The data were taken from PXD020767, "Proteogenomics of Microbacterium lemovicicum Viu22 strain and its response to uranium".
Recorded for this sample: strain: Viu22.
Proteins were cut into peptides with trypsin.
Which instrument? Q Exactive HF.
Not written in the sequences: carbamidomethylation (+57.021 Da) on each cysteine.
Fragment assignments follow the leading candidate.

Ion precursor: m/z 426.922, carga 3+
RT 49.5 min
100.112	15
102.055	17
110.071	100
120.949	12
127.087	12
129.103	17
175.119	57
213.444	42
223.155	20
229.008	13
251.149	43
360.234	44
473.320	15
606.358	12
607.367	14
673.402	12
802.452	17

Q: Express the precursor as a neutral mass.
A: Subtract 1.00728 from the m/z and multiply the result by 3: 1277.744 Da.

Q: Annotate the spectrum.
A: y1 +R at 175.119; y3 +GK at 360.234; y4 +L at 473.320; y6 +AE at 673.402; y7 +E at 802.452; b5 at 606.358; internal LH-CO at 223.155; internal LH at 251.149; imm E at 102.055; imm H at 110.071

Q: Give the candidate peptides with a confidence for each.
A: LLHLEAELGKR (99%)